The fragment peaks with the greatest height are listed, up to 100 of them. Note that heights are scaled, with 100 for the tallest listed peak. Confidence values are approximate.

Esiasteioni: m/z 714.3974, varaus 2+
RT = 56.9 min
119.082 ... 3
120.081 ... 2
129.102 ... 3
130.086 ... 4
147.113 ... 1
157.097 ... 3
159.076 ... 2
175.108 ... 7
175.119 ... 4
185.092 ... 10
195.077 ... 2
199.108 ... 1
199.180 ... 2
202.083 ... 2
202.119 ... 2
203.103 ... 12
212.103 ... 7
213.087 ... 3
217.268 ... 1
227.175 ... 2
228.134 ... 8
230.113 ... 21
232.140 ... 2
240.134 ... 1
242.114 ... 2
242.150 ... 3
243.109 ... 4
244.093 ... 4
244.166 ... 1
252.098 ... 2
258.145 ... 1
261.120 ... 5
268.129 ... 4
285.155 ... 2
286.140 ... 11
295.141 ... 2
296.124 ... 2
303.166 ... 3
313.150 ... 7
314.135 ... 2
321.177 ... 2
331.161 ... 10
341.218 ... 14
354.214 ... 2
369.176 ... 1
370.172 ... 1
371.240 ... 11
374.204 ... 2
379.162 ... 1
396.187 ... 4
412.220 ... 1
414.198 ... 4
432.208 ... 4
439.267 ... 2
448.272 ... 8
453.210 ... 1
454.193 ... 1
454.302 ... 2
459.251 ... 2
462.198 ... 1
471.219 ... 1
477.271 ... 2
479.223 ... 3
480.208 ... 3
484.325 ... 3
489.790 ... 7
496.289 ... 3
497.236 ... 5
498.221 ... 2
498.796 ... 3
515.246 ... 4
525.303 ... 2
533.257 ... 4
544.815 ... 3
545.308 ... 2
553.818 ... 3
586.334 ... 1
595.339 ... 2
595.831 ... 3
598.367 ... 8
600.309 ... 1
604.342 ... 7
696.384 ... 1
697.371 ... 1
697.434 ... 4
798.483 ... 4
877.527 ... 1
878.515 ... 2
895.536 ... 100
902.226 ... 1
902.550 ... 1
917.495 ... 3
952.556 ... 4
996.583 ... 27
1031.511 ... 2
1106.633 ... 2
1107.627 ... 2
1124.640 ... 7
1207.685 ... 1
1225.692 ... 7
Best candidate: TTTQTPTVNLPVR
Assignment confidence: 0.99
Monoisotopic mass: 1426.7780 Da
Precursor mass error: +1.6 ppm
Bond coverage: 10 of 12
From protein: Ribosome biogenesis protein YTM1 (YTM1, A0A0F7SKC8)
Protein positions: 2-14
Species: Phaffia rhodozyma
Residues the ladder does not order: P11-V12
Peak labels: a2 at 175.108 | y1 at 175.119 | b2-H2O at 185.092 | internal-TP at 199.108 | internal-TQ-CO at 202.119 | b2 at 203.103 | internal-TQ-H2O at 212.103 | internal-NL at 228.134 | internal-TQ at 230.113 | b3-H2O at 286.140 | internal-TTQ-H2O at 313.150 | internal-TTQ at 331.161 | y3-NH3 at 354.214 | y3 at 371.240 | internal-PTVN at 412.220 | b4-H2O at 414.198 | b4 at 432.208 | y8-H2O 2+ at 439.267 | y8 2+ at 448.272 | y4 at 484.325 | y9-H2O 2+ at 489.790 | y9 2+ at 498.796 | b5-H2O at 515.246 | internal-PTVNL at 525.303 | b5 at 533.257 | y10-H2O 2+ at 553.818 | y5 at 598.367 | y11-H2O 2+ at 604.342 | y6 at 697.434 | y7 at 798.483 | y8-H2O at 877.527 | y8-NH3 at 878.515 | y8 at 895.536 | y9 at 996.583 | y10-H2O at 1106.633 | y10 at 1124.640 | y11-H2O at 1207.685 | y11 at 1225.692

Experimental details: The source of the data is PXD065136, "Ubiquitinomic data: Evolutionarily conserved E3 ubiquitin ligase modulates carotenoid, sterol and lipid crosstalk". Origin (species): Phaffia rhodozyma. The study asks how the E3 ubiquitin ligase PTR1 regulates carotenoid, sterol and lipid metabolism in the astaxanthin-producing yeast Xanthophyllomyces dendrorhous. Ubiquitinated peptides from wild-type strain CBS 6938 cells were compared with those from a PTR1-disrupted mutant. enzyme=trypsin. MS2 spectra: HCD, acquired on Q Exactive HF-X.